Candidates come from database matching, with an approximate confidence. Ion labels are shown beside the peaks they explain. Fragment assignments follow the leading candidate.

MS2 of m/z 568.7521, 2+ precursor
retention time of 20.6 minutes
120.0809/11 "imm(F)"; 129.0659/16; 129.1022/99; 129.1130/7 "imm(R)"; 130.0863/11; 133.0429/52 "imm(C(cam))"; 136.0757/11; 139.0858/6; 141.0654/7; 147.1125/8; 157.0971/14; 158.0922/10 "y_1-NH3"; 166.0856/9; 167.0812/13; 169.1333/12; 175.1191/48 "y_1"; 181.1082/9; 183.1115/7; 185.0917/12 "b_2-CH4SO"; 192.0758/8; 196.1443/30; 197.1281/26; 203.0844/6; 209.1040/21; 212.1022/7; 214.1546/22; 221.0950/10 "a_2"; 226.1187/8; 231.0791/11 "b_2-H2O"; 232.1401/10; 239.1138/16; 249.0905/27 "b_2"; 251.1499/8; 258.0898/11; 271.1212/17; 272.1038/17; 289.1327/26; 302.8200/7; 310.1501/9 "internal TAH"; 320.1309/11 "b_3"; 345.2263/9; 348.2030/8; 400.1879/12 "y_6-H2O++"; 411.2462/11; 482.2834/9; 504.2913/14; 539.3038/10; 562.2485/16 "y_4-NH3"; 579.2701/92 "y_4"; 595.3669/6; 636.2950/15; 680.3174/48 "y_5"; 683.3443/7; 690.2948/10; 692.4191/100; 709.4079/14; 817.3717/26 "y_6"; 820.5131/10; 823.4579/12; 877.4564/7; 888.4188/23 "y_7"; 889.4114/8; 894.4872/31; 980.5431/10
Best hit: M(ox)TAHTPC(cam)FR
Reliability: almost certain, 99%
Precursor error: -0.6 ppm | Matched intensity: 36% | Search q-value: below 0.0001 | Protein match: Serine--tRNA ligase (serS, B4EV93) | Position in protein: 259-267
Further peaks fit a co-eluting peptide: GVC(cam)KPIHLGR, 2+, precursor 568.82. Ions: b_2 157.0971, y_2 232.1401, y_3 345.2263, y_4 482.2834, y_5 595.3669, y_6 692.4191, y_7 820.5131, y_8 980.5431

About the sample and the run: Species in the dataset: Candida albicans and Proteus mirabilis HI4320. Sample conditions: strain: HI4320; medium: KBM cell culture medium; treatment: none (unconditioned medium); time: 5 h. Protease for the digest: trypsin. Instrument: Q Exactive HF.